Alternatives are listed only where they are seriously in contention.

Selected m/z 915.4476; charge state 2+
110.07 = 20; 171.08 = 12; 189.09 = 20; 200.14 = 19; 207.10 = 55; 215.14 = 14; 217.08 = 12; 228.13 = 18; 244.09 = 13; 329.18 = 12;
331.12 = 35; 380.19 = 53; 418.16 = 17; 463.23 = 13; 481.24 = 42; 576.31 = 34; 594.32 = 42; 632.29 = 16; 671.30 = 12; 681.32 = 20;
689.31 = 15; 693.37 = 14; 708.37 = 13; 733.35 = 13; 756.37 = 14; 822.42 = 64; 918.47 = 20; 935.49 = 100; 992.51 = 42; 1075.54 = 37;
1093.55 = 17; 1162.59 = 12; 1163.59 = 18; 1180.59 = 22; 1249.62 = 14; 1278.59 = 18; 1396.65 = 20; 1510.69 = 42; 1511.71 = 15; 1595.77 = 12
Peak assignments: 207.10 y2 +TS, 380.19 b3 +LEH, 481.24 b4 +T, 594.32 b5 +I, 708.37 b6 +N, 822.42 b7 +N, 935.49 b8 +L, 992.51 b9 +G, 1093.55 b10 +T, 1180.59 b11 +S, 189.09 y2-18, 632.29 y6-18, 463.23 b4-18, 576.31 b5-18, 918.47 b8-17, 1075.54 b10-18, 1162.59 b11-18, 1249.62 b12-18, 215.14 a2, 200.14 int IN-28, 217.08 int SE, 228.13 int IN, 244.09 int EN, 329.18 int TIN, 331.12 int SEN, 418.16 int SSEN, 110.07 immonium H, 1163.59 b11-18 M+1
Match: LEHTINNLGTSSENLTS, near certain
Mods: none; Formula: C75H124N22O31; Monoisotopic mass: 1828.8803 Da; Explained intensity: 79%; Bonds covered: 10 of 16; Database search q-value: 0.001; Termini: one end was not made by the enzyme; Residues whose order the peaks leave open: L1-H3, S12-L15, T16-S17

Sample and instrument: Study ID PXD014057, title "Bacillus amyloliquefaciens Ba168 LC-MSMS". The sample was taken from Bacillus amyloliquefaciens. Experimental condition: strain: Ba168 (CGMCC 6462); material: culture supernatant proteins; medium: inorganic nitrogen medium (glucose, ammonium sulfate); time: 72 h; extract: ammonium sulfate precipitate, tryptic digest. Digestion was done with trypsin. Spectrometer: Q Exactive.